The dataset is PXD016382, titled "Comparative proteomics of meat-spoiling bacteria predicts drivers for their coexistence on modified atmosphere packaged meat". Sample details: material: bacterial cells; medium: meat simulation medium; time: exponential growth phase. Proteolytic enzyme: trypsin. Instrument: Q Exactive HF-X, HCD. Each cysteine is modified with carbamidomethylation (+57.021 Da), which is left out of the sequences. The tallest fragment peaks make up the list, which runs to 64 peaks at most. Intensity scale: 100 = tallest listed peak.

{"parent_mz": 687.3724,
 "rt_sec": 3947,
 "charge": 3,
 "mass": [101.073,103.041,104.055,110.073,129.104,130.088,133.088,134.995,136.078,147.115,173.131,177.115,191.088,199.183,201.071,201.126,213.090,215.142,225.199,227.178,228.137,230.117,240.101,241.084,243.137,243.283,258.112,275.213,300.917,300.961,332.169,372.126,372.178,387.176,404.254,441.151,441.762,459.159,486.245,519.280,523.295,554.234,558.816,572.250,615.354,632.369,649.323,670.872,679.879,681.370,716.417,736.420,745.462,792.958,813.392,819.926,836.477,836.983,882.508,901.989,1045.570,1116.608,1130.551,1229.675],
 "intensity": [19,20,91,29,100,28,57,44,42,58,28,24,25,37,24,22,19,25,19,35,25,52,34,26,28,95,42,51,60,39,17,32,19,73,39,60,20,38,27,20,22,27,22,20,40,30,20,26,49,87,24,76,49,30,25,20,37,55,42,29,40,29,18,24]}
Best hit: QEMSLIELAYHILDEKK
P(correct): 99%
Mods: none; Molecular formula: C92H150N22O29S; Calculated monoisotopic mass: 2059.0660 Da; Bonds covered: 15 of 16; Species: Brochothrix thermosphacta; Neutral mass: 2059.095 Da
Fragment ions: 101.073 a1; 104.055 immonium M; 110.073 immonium H; 129.104 y1-H2O; 130.088 y1-NH3; 136.078 immonium Y; 147.115 y1; 173.131 internal SL-CO; 199.183 internal LI-CO; 201.126 internal SL; 215.142 internal IE-CO; 227.178 internal LI; 230.117 a2; 240.101 b2-H2O; 241.084 b2-NH3; 243.137 internal IE; 258.112 b2; 275.213 y2; 332.169 internal MSL; 372.126 b3-NH3; 404.254 y3; 441.762 y7++; 459.159 b4-NH3; 519.280 y4; 523.295 y8++; 558.816 y9++; 572.250 b5-NH3; 615.354 y10++; 632.369 y5; 649.323 b11-H2O++; 670.872 y11-H2O++; 679.879 y11++; 681.370 p-H2O+++; 736.420 y12++; 745.462 y6; 792.958 y13++; 813.392 b7-H2O; 819.926 b14-H2O++; 836.477 y14++; 836.983 y14++ 13C; 882.508 y7; 901.989 y15++; 1045.570 y8; 1116.608 y9; 1229.675 y10